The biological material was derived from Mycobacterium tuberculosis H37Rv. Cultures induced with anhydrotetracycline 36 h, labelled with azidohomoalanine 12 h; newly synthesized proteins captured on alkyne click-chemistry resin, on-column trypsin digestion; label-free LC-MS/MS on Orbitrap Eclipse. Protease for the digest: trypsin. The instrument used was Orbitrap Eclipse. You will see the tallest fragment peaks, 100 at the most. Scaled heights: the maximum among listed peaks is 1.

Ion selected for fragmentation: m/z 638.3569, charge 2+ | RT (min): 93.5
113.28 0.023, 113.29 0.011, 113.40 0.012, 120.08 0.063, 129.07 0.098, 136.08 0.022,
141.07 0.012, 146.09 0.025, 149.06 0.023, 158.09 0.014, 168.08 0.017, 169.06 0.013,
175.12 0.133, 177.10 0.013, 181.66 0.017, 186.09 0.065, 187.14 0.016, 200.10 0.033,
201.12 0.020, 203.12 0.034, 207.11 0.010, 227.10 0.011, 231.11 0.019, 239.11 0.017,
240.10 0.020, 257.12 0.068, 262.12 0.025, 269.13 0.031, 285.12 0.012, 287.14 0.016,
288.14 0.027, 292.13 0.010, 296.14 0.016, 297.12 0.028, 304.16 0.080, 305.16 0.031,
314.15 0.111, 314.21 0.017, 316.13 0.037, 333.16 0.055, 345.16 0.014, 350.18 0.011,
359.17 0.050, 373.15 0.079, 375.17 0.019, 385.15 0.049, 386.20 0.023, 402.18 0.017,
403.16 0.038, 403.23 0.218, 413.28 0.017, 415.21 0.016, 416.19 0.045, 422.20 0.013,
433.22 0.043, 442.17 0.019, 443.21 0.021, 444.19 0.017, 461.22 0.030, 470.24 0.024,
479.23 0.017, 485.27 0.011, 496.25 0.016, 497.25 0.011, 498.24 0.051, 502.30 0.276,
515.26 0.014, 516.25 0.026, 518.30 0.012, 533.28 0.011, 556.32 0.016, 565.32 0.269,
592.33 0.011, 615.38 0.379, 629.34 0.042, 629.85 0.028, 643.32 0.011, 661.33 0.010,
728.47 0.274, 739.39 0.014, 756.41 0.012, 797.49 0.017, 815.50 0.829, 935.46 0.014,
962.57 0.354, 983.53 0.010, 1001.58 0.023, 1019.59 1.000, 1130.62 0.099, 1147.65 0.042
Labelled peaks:
1019.59 → y9
815.50 → y7
615.38 → y5
962.57 → y8
502.30 → y4
728.47 → y6
565.32 → y10-H2O^2
403.23 → y3
175.12 → y1
314.15 → b4
1130.62 → y10-NH3
129.07 → b2
304.16 → y2
257.12 → b3
186.09 → int QG
120.08 → immonium F
333.16 → int QGF
433.22 → a5
1147.65 → y10
200.10 → int AQ
461.22 → b5
297.12 → b4-NH3
386.20 → y3-NH3
1001.58 → y9-H2O
443.21 → b5-H2O
240.10 → b3-NH3
201.12 → int SL
239.11 → b3-H2O
413.28 → int SLLV
797.49 → y7-H2O
314.21 → int SLL
444.19 → b5-NH3
296.14 → b4-H2O
287.14 → y2-NH3
158.09 → y1-NH3
756.41 → b8-H2O
485.27 → y4-NH3
643.32 → b7-H2O
661.33 → b7
292.13 → int GFS
Likeliest peptide: GAQGFSLLVVER [secure]
Molecular formula: C57H94N16O17
Calculated mass: 1274.6983 Da
Mass error: +0.8 ppm
Matched intensity: 81%
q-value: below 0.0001
Species: Mycobacterium tuberculosis